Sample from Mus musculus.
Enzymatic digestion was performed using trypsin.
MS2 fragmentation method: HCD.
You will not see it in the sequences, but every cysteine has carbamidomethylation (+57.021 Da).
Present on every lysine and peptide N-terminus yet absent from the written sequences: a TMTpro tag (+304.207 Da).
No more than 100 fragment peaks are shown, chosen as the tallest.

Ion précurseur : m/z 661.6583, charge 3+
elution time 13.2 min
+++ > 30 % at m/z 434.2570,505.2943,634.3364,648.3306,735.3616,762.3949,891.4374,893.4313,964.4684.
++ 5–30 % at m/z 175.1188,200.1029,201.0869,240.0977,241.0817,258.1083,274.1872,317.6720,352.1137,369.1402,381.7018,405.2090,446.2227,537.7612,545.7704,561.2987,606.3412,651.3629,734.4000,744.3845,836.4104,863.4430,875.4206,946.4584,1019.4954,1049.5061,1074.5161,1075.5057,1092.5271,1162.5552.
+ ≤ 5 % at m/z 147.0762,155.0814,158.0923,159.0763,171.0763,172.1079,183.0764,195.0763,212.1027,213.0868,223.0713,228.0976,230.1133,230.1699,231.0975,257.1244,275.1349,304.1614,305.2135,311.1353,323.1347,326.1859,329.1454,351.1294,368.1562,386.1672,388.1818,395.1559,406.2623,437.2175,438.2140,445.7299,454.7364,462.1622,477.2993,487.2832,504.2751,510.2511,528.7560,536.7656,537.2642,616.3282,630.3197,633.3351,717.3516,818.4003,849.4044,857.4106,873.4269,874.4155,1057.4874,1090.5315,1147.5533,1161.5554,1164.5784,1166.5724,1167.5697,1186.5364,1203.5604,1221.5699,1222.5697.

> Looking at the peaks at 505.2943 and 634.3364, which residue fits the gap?
For a gap of 129.0421, the match is glutamate (E), with residue mass 129.0426.

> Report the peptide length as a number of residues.
Residue count: 16.

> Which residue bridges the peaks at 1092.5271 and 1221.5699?
Here the gap is 129.0428, a match for glutamate (E) with its residue mass of 129.0426.

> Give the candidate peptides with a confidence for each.
EAEQEQAGTSSGVTER, firm, 99%

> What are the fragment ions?
158.0923	y1-NH3
159.0763	internal GT
172.1079	internal QA-CO
175.1188	y1
183.0764	internal AE-H2O
200.1029	internal QA
201.0869	internal AE
212.1027	internal AGT-H2O
213.0868	internal TE-H2O
230.1133	internal AGT
231.0975	internal TE
240.0977	internal EQ-H2O
257.1244	internal QAG
258.1083	internal EQ
304.1614	y2
305.2135	tag ion
311.1353	internal AEQ-H2O
329.1454	internal AEQ
368.1562	internal QEQ-H2O
386.1672	internal QEQ
388.1818	y3-NH3
405.2090	y3
406.2623	a1
434.2570	b1
438.2140	y9-H2O 2+
477.2993	a2
487.2832	b2-H2O
504.2751	y4
505.2943	b2
537.7612	y11-H2O 2+
561.2987	y5
606.3412	a3
616.3282	b3-H2O
630.3197	y6-H2O
634.3364	b3
648.3306	y6
717.3516	y7-H2O
734.4000	a4
735.3616	y7
744.3845	b4-H2O
762.3949	b4
818.4003	y8-H2O
836.4104	y8
863.4430	a5
873.4269	b5-H2O
874.4155	b5-NH3
875.4206	y9-H2O
891.4374	b5
893.4313	y9
946.4584	y10-H2O
964.4684	y10
1019.4954	b6
1074.5161	y11-H2O
1075.5057	y11-NH3
1090.5315	b7
1092.5271	y11
1147.5533	b8
1203.5604	y12-H2O
1221.5699	y12
1222.5697	y12 13C

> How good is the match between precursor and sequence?
The theoretical m/z is 661.6577, which gives an error of +0.9 ppm.

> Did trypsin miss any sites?
No site was missed.